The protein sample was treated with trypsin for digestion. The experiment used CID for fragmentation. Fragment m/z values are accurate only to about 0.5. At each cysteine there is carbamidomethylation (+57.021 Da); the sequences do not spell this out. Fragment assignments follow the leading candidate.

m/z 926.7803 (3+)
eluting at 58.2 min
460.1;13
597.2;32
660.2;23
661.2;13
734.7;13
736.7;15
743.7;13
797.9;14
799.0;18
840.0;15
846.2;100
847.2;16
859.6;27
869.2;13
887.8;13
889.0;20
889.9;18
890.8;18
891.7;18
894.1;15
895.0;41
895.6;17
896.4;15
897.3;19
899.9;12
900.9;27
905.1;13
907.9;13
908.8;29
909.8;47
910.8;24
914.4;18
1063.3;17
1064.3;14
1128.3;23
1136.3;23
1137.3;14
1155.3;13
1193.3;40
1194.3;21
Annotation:
846.2	y23+++
1193.3	y11+
597.2	y11++
660.2	y6+
1136.3	y10+
1128.3	y20++
1194.3	y11+ M+1
889.0	y24+++
1063.3	y19++
743.7	b13++
661.2	y6+ M+1
460.1	y4+
734.7	b13-H2O++
1155.3	b10+
Best hit: LESGHEEEMLTETVGPEHIAEVVSR
Conf.: 90%
Modifications: none | Formula: C117H188N32O44S | Monoisotopic mass: 2777.3178 Da | Mass error: +0.5 ppm | Matched intensity: 42% | Bonds covered: 10 of 24 | Order taken from the database: S3-H5, E7-L10, T11-T13, P16-I19, A20-E21, V22-R25